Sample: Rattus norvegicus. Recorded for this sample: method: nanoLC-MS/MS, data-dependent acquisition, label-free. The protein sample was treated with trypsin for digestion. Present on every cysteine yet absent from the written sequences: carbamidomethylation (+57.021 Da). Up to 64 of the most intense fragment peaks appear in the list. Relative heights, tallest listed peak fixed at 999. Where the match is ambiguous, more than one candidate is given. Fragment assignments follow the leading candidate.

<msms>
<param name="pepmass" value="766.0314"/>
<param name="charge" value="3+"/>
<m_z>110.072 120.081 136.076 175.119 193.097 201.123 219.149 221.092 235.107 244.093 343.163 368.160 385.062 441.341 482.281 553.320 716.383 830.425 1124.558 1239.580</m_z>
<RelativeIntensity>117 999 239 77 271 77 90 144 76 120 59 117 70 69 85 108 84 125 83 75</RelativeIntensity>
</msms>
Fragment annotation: y1 175.119 | y4 482.281 | y5 553.320 | y6 716.383 | y7 830.425 | y9 1124.558 | y10 1239.580 | b2 221.092 | b3 368.160 | a2 193.097 | int(IS) 201.123 | int(SF) 235.107 | int(QD) 244.093 | int(VQD) 343.163 | Imm-H 110.072 | Imm-F 120.081 | Imm-Y 136.076
Proposed peptide: GYFVQDISFDFFNYAGLHR (prob. 0.99)
PTMs: none; Elemental formula: C110H146N26O29; Precursor error: -1.1 ppm; Explained intensity: 93%; Backbone bonds with an ion: 9 of 18; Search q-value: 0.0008; Protein match: Beta-glucuronidase (Gusb, P06760); Protein positions: 197-215; Species: Rattus norvegicus; Neutral mass: 2295.072 Da